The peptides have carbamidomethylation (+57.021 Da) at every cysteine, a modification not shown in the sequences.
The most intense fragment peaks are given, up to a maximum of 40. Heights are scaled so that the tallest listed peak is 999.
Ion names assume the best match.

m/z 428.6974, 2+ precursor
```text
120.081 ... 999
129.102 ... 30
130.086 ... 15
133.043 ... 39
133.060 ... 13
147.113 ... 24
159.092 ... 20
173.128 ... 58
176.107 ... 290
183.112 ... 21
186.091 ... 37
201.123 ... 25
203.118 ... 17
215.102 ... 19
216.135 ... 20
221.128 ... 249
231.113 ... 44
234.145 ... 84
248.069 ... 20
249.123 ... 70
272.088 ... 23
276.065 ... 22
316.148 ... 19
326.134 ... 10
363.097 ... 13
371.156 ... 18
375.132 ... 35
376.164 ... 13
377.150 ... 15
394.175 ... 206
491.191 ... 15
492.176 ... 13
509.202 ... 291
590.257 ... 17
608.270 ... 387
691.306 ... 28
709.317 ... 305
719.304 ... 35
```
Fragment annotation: 147.113 -> y1 | 234.145 -> y2 | 394.175 -> y3 | 509.202 -> y4 | 608.270 -> y5 | 709.317 -> y6 | 249.123 -> b2 | 129.102 -> y1-H2O | 130.086 -> y1-NH3 | 216.135 -> y2-H2O | 376.164 -> y3-H2O | 377.150 -> y3-NH3 | 491.191 -> y4-H2O | 492.176 -> y4-NH3 | 590.257 -> y5-H2O | 691.306 -> y6-H2O | 231.113 -> b2-H2O | 221.128 -> a2 | 173.128 -> int. TV-CO | 183.112 -> int. TV-H2O | 201.123 -> int. TV | 215.102 -> int. VD | 248.069 -> int. CS | 276.065 -> int. DC | 316.148 -> int. TVD | 363.097 -> int. DCS | 375.132 -> int. VDC | 120.081 -> imm. F | 133.043 -> imm. C(cam)
Rank 1: FTVDCSK [high, 99%]
Molecular formula: C36H57N9O13S; Calculated mass: 855.3797 Da; Mass error: +0.7 ppm; Share of listed intensity explained: 87%; Measured neutral mass: 855.380 Da; Stretches of unproven order: none

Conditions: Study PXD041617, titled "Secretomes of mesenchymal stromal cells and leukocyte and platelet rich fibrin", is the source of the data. The sample material stems from Homo sapiens. Sample conditions: material: L-PRF conditioned medium; extract: conditioned medium, 3 kDa ultrafiltration. Peptides were produced with trypsin as the protease. Mass spectrometer: LTQ Orbitrap Elite. Fragmentation method: HCD.